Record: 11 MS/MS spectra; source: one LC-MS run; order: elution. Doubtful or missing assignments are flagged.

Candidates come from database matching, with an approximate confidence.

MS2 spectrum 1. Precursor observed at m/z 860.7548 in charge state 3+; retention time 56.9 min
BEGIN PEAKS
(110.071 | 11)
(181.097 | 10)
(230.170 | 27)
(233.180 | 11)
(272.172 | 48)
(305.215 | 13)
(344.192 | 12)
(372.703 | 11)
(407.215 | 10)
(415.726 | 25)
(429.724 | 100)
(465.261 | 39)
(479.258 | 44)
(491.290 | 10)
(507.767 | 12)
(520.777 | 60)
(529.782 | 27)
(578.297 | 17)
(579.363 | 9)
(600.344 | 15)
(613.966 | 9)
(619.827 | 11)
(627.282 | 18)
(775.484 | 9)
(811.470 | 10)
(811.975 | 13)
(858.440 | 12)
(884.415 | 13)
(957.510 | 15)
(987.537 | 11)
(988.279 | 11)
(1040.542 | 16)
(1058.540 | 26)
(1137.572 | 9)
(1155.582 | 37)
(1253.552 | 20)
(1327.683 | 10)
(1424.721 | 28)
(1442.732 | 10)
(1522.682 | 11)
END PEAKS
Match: [TMTpro]-ASHSGNVTPTAPPYLQESS[Phospho]PR
P(correct): 90%
Alternative assignments: [TMTpro]-ASHSGNVTPTAPPYLQES[Phospho]SPR (10%)
Positional isomers that this scan does not fully resolve.
Chemical formula: C102[13C]7H172N29[15N]2O39P
Intensity explained: 60%
Protein: Type 2 phosphatidylinositol 4,5-bisphosphate 4-phosphatase (Pip4p2, Q9CZX7)
Termini: one end was not made by the enzyme
Ion assignments under the best match: y2 +PR = 272.17, y10 = 1253.55, y10^2+ = 627.28, y13 +PTA = 1522.68, b3 +[TMTpro]-ASH = 600.34, b4^2+ +S = 344.19, b5^2+ +G = 372.70, b6 +N = 858.44, b6^2+ = 429.72, b7 +V = 957.51, b7^2+ = 479.26, b8^2+ +T = 529.78, b11 +PTA = 1327.68, y10-98 = 1155.58, b8-18 = 1040.54, b8-18^2+ = 520.78, b10-18^2+ = 619.83, imm(H) = 110.07, whole tag = 305.22

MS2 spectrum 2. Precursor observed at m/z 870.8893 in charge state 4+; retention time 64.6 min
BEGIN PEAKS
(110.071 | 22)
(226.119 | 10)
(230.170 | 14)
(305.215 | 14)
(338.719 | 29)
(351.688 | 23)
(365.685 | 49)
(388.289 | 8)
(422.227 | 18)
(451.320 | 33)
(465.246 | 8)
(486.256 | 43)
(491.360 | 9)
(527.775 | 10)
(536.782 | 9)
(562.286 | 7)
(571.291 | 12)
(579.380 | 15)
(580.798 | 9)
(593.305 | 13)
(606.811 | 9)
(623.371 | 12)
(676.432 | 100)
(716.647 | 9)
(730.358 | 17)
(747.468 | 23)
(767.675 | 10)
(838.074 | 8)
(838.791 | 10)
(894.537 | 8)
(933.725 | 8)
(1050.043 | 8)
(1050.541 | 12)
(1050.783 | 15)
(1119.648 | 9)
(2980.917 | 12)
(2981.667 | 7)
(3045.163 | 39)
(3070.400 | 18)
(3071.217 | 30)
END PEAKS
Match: [TMTpro]-C[Carbamidomethyl]QHLQTS[Phospho]AM[Oxidation]ETSRS[Phospho]PS[Phospho]PQFAPQK[TMTpro]
P(correct): 30%
Alternative assignments: [TMTpro]-C[Carbamidomethyl]QHLQT[Phospho]SAM[Oxidation]ETSRS[Phospho]PS[Phospho]PQFAPQK[TMTpro] (25%); [TMTpro]-C[Carbamidomethyl]QHLQTS[Phospho]AM[Oxidation]ETS[Phospho]RS[Phospho]PSPQFAPQK[TMTpro] (10%); [TMTpro]-C[Carbamidomethyl]QHLQTS[Phospho]AM[Oxidation]ETS[Phospho]RSPS[Phospho]PQFAPQK[TMTpro] (10%); another sequence or form (25%)
Positional isomers that this scan does not fully resolve.
Ion assignments under the best match: y1 +K[TMTpro] = 451.32, y2 +Q = 579.38, y3 +P = 676.43, y3^2+ = 338.72, y4 +A = 747.47, y5 +F = 894.54, y7 +PQ = 1119.65, b1 +[TMTpro]-C[Carbamidomethyl] = 465.25, b2 +Q = 593.31, b3 +H = 730.36, b3^2+ = 365.69, b4^2+ +L = 422.23, b5^2+ +Q = 486.26, b6^2+ +T = 536.78, b6-18^2+ = 527.78, b7-98^2+ = 571.29, b8-98^2+ = 606.81, int PQ = 226.12, imm(H) = 110.07, whole tag = 305.22

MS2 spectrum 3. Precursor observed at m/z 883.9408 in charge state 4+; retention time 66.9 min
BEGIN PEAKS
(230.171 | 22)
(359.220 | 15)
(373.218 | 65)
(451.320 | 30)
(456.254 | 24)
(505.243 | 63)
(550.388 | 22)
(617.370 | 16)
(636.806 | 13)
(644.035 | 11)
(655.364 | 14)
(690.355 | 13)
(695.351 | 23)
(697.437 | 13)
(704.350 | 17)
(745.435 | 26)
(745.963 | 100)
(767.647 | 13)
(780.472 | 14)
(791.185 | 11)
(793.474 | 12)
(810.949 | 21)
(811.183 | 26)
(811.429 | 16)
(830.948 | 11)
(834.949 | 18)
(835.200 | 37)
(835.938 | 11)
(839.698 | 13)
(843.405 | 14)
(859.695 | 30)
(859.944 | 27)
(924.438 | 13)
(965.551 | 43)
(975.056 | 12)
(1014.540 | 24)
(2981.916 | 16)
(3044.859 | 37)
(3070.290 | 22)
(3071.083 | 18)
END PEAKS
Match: [TMTpro]-RSS[Phospho]QPS[Phospho]PTTVPASDS[Phospho]PPAK[TMTpro]QDVK[TMTpro]
P(correct): 45%
Alternative assignments: [TMTpro]-RS[Phospho]SQPS[Phospho]PTTVPASDS[Phospho]PPAK[TMTpro]QDVK[TMTpro] (35%); another sequence or form (20%)
Positional isomers that this scan does not fully resolve.
Protein: MAP7 domain-containing protein 1 (Map7d1, A2AJI0)
Ion assignments under the best match: y1 +K[TMTpro] = 451.32, y2 +V = 550.39, y4 +QD = 793.47, y7^2+ +PAK[TMTpro] = 697.44, y8^2+ +P = 745.96, y13^2+ = 1014.54, b4 = 843.41, y9-98^2+ = 780.47, y13-98^2+ = 965.55, b3-98 = 617.37, b4-98 = 745.44, b4-98^2+ = 373.22, b6-98^2+ = 505.24, b10-98^2+ = 704.35

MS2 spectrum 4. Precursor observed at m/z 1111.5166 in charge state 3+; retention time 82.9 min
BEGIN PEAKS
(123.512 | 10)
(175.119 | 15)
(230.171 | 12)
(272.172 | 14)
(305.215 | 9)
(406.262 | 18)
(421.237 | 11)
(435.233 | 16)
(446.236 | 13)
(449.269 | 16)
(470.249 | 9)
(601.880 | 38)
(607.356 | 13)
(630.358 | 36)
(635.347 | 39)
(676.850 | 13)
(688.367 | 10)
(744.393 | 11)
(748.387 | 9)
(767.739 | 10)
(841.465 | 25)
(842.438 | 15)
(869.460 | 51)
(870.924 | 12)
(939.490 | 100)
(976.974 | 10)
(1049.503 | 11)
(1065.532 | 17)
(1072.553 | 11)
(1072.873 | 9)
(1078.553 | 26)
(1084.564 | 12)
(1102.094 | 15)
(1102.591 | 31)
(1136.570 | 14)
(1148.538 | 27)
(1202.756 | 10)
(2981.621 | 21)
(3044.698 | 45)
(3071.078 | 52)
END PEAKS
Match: [TMTpro]-GSWPHPTGLDGGSGETQEAGS[Phospho]PPDLASSPR isolated at M+1
P(correct): 90%
Alternative assignments: none close
Chemical formula: C132[13C]7H213N38[15N]2O53P
Intensity explained: 51%
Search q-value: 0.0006
Protein: Transmembrane protein 200C (Tmem200c, J3QK46)
Ion assignments: y1 +R = 175.12, y2 +P = 272.17, y4 +SS = 446.24, y6 +LA = 630.36, y8 +PD = 842.44, y9 +P = 939.49, y9^2+ = 470.25, b2 +[TMTpro]-GS = 449.27, b3 +W = 635.35, b5 +PH = 869.46, b5^2+ = 435.23, b10^2+ = 676.85, b18^2+ = 1049.50, y11-98 = 1065.53, y12-98 = 1136.57, a3 = 607.36, a5 = 841.47, whole tag = 305.22

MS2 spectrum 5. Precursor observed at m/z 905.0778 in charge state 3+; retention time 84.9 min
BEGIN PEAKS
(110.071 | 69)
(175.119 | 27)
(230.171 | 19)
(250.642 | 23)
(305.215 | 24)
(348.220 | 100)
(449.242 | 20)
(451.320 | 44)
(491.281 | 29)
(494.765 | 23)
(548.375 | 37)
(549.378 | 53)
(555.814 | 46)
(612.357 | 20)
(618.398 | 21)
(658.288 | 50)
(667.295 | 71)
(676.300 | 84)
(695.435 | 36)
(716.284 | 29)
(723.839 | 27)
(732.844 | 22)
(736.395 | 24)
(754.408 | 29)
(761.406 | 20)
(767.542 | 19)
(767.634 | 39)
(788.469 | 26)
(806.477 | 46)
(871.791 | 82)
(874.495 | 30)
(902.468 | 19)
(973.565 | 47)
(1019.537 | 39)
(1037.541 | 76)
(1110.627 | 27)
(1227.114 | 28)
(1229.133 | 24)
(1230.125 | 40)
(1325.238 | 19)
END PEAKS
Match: [TMTpro]-QSSFPHC[Carbamidomethyl]S[Phospho]DLMPSGSEEK[TMTpro] isolated at M+2
P(correct): 40%
Alternative assignments: [TMTpro]-QSSFPHC[Carbamidomethyl]SDLMPS[Phospho]GSEEK[TMTpro] isolated at M+2 (10%); [TMTpro]-QSSFPHC[Carbamidomethyl]SDLMPSGS[Phospho]EEK[TMTpro] isolated at M+2 (10%); another sequence or form (40%)
Positional isomers that this scan does not fully resolve.
Ion assignments under the best match: y1 +K[TMTpro] = 451.32, y7 = 1037.54, b4 = 754.41, b6^2+ +PH = 494.77, b8^2+ +C[Carbamidomethyl]S[Phospho] = 658.29, y7-18 = 1019.54, b4-18 = 736.40, imm(H) = 110.07, whole tag = 305.22

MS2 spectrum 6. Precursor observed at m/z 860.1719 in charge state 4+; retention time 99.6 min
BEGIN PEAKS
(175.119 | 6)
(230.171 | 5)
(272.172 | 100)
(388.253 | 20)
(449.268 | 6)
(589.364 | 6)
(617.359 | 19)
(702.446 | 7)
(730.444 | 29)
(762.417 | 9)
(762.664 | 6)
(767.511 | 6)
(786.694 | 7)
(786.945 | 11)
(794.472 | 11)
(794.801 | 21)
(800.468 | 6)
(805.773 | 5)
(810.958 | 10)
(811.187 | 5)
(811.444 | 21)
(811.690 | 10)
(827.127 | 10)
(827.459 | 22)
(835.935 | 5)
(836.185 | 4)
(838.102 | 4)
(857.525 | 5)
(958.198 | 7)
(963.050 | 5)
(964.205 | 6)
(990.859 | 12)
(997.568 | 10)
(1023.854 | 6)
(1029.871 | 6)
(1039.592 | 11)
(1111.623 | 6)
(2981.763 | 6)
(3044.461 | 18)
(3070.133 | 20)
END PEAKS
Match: [TMTpro]-SGPALPPEGTLARS[Phospho]PS[Phospho]IDS[Phospho]IQK[TMTpro]DPR
P(correct): 65%
Alternative assignments: [TMTpro]-SGPALPPEGT[Phospho]LARS[Phospho]PSIDS[Phospho]IQK[TMTpro]DPR (10%); [TMTpro]-SGPALPPEGT[Phospho]LARSPS[Phospho]IDS[Phospho]IQK[TMTpro]DPR (10%); [TMTpro]-SGPALPPEGT[Phospho]LARS[Phospho]PS[Phospho]IDSIQK[TMTpro]DPR (5%)
Positional isomers that this scan does not fully resolve.
Protein: Catenin delta-2 (Ctnnd2, O35927)
Ion assignments under the best match: y1 +R = 175.12, y2 +P = 272.17, b2 +[TMTpro]-SG = 449.27, b4 +PA = 617.36, b5 +L = 730.44, b14-98^2+ = 810.96, a4 = 589.36, a5 = 702.45

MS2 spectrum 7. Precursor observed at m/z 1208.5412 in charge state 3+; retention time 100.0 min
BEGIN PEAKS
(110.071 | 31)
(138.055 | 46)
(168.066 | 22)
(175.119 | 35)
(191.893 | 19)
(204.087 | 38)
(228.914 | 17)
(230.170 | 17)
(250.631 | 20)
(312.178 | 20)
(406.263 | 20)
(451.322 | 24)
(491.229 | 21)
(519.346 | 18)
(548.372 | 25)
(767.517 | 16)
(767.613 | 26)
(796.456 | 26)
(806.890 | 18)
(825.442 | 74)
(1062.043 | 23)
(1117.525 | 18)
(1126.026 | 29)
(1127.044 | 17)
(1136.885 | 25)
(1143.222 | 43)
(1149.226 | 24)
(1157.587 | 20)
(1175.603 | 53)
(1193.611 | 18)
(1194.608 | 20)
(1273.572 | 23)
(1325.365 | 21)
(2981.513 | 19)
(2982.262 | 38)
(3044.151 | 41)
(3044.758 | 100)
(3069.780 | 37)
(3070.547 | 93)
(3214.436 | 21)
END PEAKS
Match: [TMTpro]-TLYNVEEEDNTPSTHFS[Phospho]PPSS[Phospho]PSMVVHR isolated at M+2
P(correct): 75%
Alternative assignments: [TMTpro]-TLYNVEEEDNTPSTHFS[Phospho]PPS[Phospho]SPSMVVHR isolated at M+2 (10%); another sequence or form (15%)
Positional isomers that this scan does not fully resolve.
Protein: Metabotropic glutamate receptor 1 (Grm1, P97772)
Ion assignments under the best match: y1 +R = 175.12, y2 +H = 312.18, y7 = 825.44, y11 = 1273.57, b1 +[TMTpro]-T = 406.26, b2 +L = 519.35, b4 +YN = 796.46, y11-98 = 1175.60, b17-98^2+ = 1126.03, imm(H) = 110.07

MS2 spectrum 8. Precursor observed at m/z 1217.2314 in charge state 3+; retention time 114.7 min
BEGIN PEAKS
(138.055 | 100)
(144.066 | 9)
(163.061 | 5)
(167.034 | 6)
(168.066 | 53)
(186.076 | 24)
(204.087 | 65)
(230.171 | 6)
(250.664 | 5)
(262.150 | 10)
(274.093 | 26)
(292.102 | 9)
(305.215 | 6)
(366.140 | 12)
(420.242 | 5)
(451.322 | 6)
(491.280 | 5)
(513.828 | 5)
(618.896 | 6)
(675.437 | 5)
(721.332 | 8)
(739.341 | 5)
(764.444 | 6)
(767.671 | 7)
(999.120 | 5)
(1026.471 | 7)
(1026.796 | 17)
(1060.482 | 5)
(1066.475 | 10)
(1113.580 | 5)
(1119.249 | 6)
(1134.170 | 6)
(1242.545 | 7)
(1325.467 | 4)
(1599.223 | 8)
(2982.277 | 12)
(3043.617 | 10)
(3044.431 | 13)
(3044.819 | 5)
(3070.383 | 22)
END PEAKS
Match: [TMTpro]-TTSK[TMTpro]PLIS[Phospho]VTAQS[Phospho]S[Phospho]TESTQDAYQDSR
P(correct): 10%
Alternative assignments: [TMTpro]-TTSK[TMTpro]PLISVTAQS[Phospho]S[Phospho]TES[Phospho]TQDAYQDSR (10%); [TMTpro]-TTSK[TMTpro]PLIS[Phospho]VTAQS[Phospho]ST[Phospho]ESTQDAYQDSR (5%); [TMTpro]-TTSK[TMTpro]PLIS[Phospho]VTAQSS[Phospho]T[Phospho]ESTQDAYQDSR (5%); another sequence or form (70%)
Positional isomers that this scan does not fully resolve.
Ion assignments under the best match: y2 +SR = 262.15, y6 = 739.34, b4^2+ = 513.83, b6^2+ +PL = 618.90, b7^2+ +I = 675.44, y6-18 = 721.33, whole tag = 305.22

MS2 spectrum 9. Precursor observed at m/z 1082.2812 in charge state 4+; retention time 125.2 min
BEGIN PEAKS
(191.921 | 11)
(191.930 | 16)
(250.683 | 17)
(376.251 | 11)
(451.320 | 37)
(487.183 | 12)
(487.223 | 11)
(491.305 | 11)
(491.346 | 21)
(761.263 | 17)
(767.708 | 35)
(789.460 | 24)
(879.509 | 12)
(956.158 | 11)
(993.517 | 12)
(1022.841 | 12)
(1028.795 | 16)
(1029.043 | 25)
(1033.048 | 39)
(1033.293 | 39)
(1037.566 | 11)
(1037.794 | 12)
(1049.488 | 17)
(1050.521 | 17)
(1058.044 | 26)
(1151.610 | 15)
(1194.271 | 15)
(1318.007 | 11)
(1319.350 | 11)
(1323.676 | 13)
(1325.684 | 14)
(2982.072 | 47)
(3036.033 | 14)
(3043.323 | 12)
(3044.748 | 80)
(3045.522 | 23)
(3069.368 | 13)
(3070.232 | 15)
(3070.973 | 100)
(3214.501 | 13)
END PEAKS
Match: [TMTpro]-ALLGFS[Phospho]S[Phospho]DVTDREDDK[TMTpro]NQDSVINGTEAEVK[TMTpro] isolated at M+1
P(correct): 15%
Alternative assignments: [TMTpro]-ALLGFS[Phospho]SDVTDREDDK[TMTpro]NQDS[Phospho]VINGTEAEVK[TMTpro] isolated at M+1 (15%); [TMTpro]-ALLGFSS[Phospho]DVTDREDDK[TMTpro]NQDS[Phospho]VINGTEAEVK[TMTpro] isolated at M+1 (10%); [TMTpro]-ALLGFS[Phospho]SDVT[Phospho]DREDDK[TMTpro]NQDSVINGTEAEVK[TMTpro] isolated at M+1 (5%); another sequence or form (55%)
Positional isomers that this scan does not fully resolve.
Ion assignments under the best match: y1 +K[TMTpro] = 451.32, y5 = 879.51, y8 +NGT = 1151.61, b1 +[TMTpro]-A = 376.25

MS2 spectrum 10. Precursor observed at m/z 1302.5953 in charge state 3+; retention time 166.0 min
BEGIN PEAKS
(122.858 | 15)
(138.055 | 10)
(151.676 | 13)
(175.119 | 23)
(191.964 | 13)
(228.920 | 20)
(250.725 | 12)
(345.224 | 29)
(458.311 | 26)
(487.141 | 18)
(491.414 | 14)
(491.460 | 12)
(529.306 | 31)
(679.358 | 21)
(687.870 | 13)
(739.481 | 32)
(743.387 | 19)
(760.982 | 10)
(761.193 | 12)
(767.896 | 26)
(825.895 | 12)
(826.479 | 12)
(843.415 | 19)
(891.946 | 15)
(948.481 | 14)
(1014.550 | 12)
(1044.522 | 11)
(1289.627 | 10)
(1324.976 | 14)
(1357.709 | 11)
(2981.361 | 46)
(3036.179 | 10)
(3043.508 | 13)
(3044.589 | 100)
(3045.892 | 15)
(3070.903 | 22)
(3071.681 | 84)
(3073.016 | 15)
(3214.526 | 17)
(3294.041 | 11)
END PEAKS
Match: [TMTpro]-SHPSLSTTNQQMS[Phospho]PIIQS[Phospho]VGS[Phospho]TS[Phospho]SSPALLGIR
P(correct): 35%
Alternative assignments: [TMTpro]-SHPSLSTTNQQMS[Phospho]PIIQS[Phospho]VGST[Phospho]S[Phospho]SSPALLGIR (20%); [TMTpro]-SHPSLSTTNQQMS[Phospho]PIIQSVGS[Phospho]T[Phospho]S[Phospho]SSPALLGIR (15%); [TMTpro]-SHPSLSTTNQQMS[Phospho]PIIQS[Phospho]VGS[Phospho]T[Phospho]SSSPALLGIR (15%)
Positional isomers that this scan does not fully resolve.
Protein: Plakophilin-4 (Pkp4, Q68FH0)
Ion assignments under the best match: y1 +R = 175.12, y3 +GI = 345.22, y4 +L = 458.31, y7 +PAL = 739.48, b2 +[TMTpro]-SH = 529.31, b5 +PSL = 826.48, b7 +ST = 1014.55, b10 +TNQ = 1357.71, b10^2+ = 679.36, b11^2+ +Q = 743.39, b13-98^2+ = 843.42, b14-98^2+ = 891.95, b15-98^2+ = 948.48

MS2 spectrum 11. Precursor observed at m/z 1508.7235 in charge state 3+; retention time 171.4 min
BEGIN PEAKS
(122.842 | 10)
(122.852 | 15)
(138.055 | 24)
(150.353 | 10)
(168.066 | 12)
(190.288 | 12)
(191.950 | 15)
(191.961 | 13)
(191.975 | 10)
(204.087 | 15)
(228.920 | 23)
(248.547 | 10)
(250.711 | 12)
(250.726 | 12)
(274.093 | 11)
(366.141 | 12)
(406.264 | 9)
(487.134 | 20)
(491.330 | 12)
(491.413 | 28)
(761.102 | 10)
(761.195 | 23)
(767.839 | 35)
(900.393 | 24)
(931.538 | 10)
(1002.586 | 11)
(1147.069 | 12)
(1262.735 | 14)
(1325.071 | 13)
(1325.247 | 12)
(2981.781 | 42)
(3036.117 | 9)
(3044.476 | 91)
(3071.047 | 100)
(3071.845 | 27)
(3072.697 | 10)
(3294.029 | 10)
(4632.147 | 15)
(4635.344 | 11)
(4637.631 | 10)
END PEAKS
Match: [TMTpro]-TPDSLIAFIPGQPS[Phospho]PIPEVSEES[Phospho]EEEEPK[TMTpro]S[Phospho]APLR
P(correct): 20%
Alternative assignments: [TMTpro]-TPDSLIAFIPGQPS[Phospho]PIPEVS[Phospho]EESEEEEPK[TMTpro]S[Phospho]APLR (20%); [TMTpro]-TPDSLIAFIPGQPS[Phospho]PIPEVS[Phospho]EES[Phospho]EEEEPK[TMTpro]SAPLR (5%); [TMTpro]-TPDSLIAFIPGQPSPIPEVS[Phospho]EES[Phospho]EEEEPK[TMTpro]S[Phospho]APLR (5%); another sequence or form (50%)
Positional isomers that this scan does not fully resolve.
Ion assignments under the best match: b1 +[TMTpro]-T = 406.26, b6 = 931.54, b7 +A = 1002.59, b9 +FI = 1262.74

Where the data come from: The sample originates from Mus musculus. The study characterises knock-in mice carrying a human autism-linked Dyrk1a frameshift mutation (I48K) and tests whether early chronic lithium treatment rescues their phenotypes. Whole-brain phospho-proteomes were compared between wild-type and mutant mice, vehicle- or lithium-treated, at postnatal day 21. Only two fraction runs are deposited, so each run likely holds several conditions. The proteins underwent trypsin digestion. Instrument: Orbitrap Fusion (fragmentation by HCD).